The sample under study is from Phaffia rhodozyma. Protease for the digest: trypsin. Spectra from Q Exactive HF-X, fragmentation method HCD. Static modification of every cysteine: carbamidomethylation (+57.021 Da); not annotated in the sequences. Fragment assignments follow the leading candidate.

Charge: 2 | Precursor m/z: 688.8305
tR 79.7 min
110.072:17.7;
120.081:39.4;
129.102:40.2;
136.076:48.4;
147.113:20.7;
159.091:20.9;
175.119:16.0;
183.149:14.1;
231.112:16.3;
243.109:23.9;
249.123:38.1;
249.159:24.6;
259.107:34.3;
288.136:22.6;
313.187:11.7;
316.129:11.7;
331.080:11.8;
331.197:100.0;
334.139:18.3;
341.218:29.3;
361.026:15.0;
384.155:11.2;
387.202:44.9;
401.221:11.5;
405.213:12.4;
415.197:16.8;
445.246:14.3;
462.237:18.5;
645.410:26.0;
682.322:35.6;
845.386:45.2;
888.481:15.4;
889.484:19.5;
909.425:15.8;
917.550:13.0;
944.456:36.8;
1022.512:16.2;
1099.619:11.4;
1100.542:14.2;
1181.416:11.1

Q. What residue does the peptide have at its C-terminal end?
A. K (lysine).

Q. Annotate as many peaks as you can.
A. [(120.081, "immonium F"), (129.102, "y1-H2O"), (136.076, "immonium Y"), (147.113, "y1"), (249.123, "a2"), (259.107, "b2-H2O"), (313.187, "y3-H2O"), (316.129, "b3-H2O"), (331.197, "y3"), (334.139, "b3"), (384.155, "int YGY"), (415.197, "b4-H2O"), (462.237, "y4"), (682.322, "y6"), (845.386, "y7"), (944.456, "y8"), (1100.542, "y10")]

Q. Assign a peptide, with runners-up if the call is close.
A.
* EFGVVYGYMPSK - 99%

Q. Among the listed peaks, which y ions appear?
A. y1, y3, y4, y6, y7, y8 and y10.

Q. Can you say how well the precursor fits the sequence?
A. Calc. m/z 688.8314, error -1.3 ppm.

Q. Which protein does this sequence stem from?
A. Eukaryotic translation initiation factor 2A (A0A0F7SQ93), residues 294 to 305.

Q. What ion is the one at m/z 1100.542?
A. Ion y10 is the peak at m/z 1100.542: the last 10 residues (GVVYGYMPSK), charge 1+.